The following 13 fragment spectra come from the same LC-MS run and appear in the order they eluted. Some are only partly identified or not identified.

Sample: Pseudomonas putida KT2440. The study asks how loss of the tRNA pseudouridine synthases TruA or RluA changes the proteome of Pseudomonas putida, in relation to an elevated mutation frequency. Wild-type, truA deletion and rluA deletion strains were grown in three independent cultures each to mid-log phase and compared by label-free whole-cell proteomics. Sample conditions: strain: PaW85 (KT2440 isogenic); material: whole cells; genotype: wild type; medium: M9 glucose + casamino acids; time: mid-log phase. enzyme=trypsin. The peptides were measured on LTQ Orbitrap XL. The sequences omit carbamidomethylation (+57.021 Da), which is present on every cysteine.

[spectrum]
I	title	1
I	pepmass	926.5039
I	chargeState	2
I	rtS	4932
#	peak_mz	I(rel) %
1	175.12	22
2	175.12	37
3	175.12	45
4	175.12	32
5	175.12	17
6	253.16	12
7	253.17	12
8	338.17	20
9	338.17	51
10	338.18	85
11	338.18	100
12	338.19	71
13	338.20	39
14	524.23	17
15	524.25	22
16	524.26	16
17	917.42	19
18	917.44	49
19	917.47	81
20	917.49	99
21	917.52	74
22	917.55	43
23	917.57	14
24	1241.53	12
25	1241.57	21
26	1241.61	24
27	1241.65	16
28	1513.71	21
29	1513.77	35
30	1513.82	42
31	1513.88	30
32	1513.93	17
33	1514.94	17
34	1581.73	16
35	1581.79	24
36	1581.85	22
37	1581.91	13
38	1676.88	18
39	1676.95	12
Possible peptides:
1. IRQVIGHLANANPEYR via the M+1 peak | 0.85
2. something unlisted | 0.15
Order not shown by the fragments: I1-R2, Q3-I5, G6-H7, A9-E14
What each peak is: 338.18 y2 | 917.49 prec-NH3^2+ | 175.12 y1 | 1513.82 b14 | 1581.79 y14 | 1241.61 y11 | 917.42 y8-NH3 | 1676.88 b15 | 524.26 y9^2+ | 917.57 b8 | 253.17 b2-NH3

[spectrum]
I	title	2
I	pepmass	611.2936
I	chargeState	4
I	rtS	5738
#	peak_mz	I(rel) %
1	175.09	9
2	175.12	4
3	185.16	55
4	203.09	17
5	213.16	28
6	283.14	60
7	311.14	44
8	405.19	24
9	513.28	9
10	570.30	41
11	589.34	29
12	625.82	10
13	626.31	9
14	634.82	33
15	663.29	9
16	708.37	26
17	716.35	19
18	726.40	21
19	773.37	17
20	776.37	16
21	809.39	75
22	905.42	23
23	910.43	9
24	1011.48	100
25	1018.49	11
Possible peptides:
1. FYISQEQNYENGELHGTQKR via the M+1 peak | 0.90
Order not shown by the fragments: F1-Y2, I3-Q7, G12-L14, G16-K19
What each peak is: 283.14 a2 | 311.14 b2 | 570.30 y10^2+ | 634.82 y11^2+ | 589.34 y5 | 726.40 y6 | 716.35 y12^2+ | 773.37 y13^2+ | 625.82 y11-H2O^2+ | 513.28 y9^2+ | 626.31 y11-NH3^2+ | 175.12 y1

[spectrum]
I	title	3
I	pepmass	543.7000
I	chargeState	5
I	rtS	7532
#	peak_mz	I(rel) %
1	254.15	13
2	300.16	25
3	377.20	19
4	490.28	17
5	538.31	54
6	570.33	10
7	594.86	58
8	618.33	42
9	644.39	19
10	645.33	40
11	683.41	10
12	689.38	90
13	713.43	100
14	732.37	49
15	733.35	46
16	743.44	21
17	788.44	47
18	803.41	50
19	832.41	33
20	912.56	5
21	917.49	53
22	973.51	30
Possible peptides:
1. VGDKVALQGNMDPTVLYAKPEAIRK via the M+1 peak | 0.85
2. something unlisted | 0.15
Order not shown by the fragments: V1-A6, Q8-D12, P13-T14, A18-K19, P20-K25
What each peak is: 713.43 y6 | 594.86 y10^2+ | 538.31 y9^2+ | 743.44 y13^2+ | 644.39 y11^2+ | 570.33 b6 | 683.41 b7 | 912.56 y8

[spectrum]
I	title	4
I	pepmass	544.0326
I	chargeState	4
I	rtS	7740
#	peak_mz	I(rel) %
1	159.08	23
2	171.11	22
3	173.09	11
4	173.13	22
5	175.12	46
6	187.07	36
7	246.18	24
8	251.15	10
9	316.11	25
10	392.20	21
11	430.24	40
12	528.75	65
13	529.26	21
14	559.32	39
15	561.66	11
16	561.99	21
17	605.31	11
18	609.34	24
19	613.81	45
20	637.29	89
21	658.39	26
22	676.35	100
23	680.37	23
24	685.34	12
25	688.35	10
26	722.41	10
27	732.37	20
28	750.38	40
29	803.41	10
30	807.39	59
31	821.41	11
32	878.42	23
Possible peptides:
1. ERGVGHFLCIGVSAENAGAVK via the M+2 peak | 0.90
Order not shown by the fragments: E1-F7, L8-C9, I10-G11, V12-A14, N16-A19, V20-K21
What each peak is: 528.75 b9^2+ | 613.81 b11^2+ | 559.32 y6 | 246.18 y2 | 392.20 b7^2+ | 688.35 y7

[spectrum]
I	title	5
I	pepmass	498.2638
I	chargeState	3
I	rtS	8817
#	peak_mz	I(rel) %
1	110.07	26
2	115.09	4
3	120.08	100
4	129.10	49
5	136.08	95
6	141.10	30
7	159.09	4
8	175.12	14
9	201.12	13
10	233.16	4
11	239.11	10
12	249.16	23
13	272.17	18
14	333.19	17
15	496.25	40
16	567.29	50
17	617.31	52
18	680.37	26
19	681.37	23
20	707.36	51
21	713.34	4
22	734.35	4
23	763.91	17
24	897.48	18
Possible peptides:
1. AAVADGVEVLAYGTR via the M+1 peak | 0.90
Order not shown by the fragments: A1-E8, G13-T14
What each peak is: 136.08 immonium Y | 617.31 y12-NH3^2+ | 567.29 y5 | 496.25 y4 | 680.37 y6 | 333.19 y3 | 175.12 y1 | 713.34 b8 | 115.09 a2

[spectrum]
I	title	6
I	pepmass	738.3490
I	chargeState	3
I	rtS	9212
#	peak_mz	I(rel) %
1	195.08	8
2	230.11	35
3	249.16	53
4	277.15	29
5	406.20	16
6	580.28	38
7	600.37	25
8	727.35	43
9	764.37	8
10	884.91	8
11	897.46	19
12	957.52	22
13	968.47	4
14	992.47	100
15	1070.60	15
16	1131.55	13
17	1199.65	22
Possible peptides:
1. TQSQYRPGPDAN(+0.98)GLFGSFGGR | 0.40
2. something unlisted | 0.60
What each peak is: 992.47 y19^2+ | 727.35 y7 | 580.28 y6 | 230.11 b2 | 897.46 y9 | 884.91 y17^2+ | 764.37 b6

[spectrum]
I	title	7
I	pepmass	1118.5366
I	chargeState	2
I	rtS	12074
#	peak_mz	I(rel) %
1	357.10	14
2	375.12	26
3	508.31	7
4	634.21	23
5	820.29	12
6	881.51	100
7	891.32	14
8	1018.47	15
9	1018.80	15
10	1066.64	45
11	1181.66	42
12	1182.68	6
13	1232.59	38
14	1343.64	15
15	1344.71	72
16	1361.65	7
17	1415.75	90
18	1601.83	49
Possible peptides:
1. DDGSMQWAYDGKPLYTFIK via the M+1 peak | 0.90
Order not shown by the fragments: D1-S4, M5-Q6, G11-K12, P13-Y15, T16-K19
What each peak is: 881.51 y7 | 1415.75 y12 | 1344.71 y11 | 1601.83 y13 | 1066.64 y9 | 1181.66 y10 | 375.12 b4 | 634.21 b6 | 357.10 b4-H2O | 891.32 b8 | 820.29 b7 | 508.31 y4

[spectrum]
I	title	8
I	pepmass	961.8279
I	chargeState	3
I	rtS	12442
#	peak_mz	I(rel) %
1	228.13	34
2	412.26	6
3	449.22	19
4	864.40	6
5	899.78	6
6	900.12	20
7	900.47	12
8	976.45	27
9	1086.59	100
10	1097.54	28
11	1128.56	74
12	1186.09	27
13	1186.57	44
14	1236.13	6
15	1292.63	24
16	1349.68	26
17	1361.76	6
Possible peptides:
1. AIINVDPAHYAIYSQKEFFWNNIK via the M+2 peak | 0.60
2. something unlisted | 0.40
What each peak is: 1128.56 y18^2+ | 1097.54 y8 | 1186.09 y19^2+ | 1292.63 y21^2+ | 900.12 y22^3+ isotope | 412.26 b4 | 899.78 y22^3+

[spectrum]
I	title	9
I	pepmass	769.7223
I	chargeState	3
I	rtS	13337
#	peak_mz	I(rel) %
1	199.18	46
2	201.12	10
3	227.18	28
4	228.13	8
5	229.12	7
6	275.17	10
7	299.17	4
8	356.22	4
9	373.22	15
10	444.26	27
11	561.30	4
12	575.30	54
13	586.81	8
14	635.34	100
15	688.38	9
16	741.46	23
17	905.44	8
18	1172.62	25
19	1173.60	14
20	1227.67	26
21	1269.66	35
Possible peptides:
1. VQAYVSAADMPPCDWLLIGAK via the M+2 peak | 0.90
Order not shown by the fragments: V1-Q2, Y4-V5, S6-D9, P12-I18, G19-K21
What each peak is: 635.34 y11^2+ | 199.18 int LL-CO | 1269.66 y11 | 227.18 int LL | 1172.62 y10 | 275.17 y3 | 201.12 y2-NH3 | 228.13 b2 | 905.44 b9 | 586.81 y10^2+ | 299.17 b3 | 561.30 b5

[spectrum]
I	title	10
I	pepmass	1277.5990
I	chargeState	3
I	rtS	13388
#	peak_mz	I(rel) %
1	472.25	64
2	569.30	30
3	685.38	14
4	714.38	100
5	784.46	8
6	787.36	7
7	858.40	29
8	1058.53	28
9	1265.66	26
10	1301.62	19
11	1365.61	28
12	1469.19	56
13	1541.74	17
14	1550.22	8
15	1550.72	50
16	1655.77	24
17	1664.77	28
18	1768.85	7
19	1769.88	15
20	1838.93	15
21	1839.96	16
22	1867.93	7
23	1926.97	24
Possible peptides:
1. LEAGMNLYGQDIDEDHTPLTSNLGWSIAWEPAER via the M+2 peak | 0.50
2. LEAGMN(+0.98)LYGQDIDEDHTPLTSNLGWSIAWEPAER via the M+1 peak | 0.10
3. something unlisted | 0.40
A deamidated peptide is hard to tell from a heavier isotope of the unmodified one.
What each peak is, taking the likeliest candidate: 472.25 y4 | 1469.19 y26^2+ | 1550.72 y27^2+ | 858.40 y7 | 1058.53 y9 | 1655.77 y29-NH3^2+ | 1926.97 y17 | 1301.62 y11 | 1541.74 y27-H2O^2+ | 787.36 y6

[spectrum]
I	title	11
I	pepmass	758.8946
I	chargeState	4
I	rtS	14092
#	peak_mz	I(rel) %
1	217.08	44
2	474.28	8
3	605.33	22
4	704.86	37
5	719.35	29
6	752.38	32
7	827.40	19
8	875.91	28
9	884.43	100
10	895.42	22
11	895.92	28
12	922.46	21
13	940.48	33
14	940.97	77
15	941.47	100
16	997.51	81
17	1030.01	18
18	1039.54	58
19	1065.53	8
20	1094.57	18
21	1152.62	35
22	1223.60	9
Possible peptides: none found

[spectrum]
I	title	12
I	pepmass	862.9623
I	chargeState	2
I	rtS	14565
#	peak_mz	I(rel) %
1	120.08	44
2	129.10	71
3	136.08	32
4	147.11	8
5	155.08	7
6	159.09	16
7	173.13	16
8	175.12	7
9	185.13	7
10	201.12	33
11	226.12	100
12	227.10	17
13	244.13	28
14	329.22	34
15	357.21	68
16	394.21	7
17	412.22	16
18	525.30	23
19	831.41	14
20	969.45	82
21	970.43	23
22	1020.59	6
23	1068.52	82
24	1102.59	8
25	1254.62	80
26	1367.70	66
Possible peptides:
1. ATALISVVGLQDMMFK via the M+1 peak | 0.90
Order not shown by the fragments: A1-A3, S6-V7, G9-F15
What each peak is: 226.12 b3-H2O | 1068.52 y9 | 969.45 y8 | 1254.62 y11 | 129.10 y1-H2O | 357.21 b4 | 1367.70 y12 | 120.08 immonium F | 329.22 a4 | 201.12 int IS | 244.13 b3 | 173.13 int IS-CO | 147.11 y1 | 185.13 int AL | 155.08 b2-H2O

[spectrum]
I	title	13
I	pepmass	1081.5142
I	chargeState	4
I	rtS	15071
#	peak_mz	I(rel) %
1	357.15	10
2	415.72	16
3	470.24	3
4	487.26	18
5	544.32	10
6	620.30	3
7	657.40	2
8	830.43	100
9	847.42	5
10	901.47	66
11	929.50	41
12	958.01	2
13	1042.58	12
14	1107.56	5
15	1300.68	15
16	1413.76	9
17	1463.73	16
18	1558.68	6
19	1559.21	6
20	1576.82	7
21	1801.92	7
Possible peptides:
1. NNQIVDETWHLLPKETSFDELTNCDDYIVPLQMWR via the M+3 peak | 0.40
2. NNQIVDETWHLLPKETSFDELTN(+0.98)CDDYIVPLQMWR via the M+2 peak | 0.20
3. something unlisted | 0.40
A deamidated peptide is hard to tell from a heavier isotope of the unmodified one.
What each peak is, taking the likeliest candidate: 830.43 y6 | 929.50 y7 | 415.72 y6^2+ | 1463.73 b12 | 1042.58 y8 | 357.15 b3 | 620.30 y4 | 470.24 b4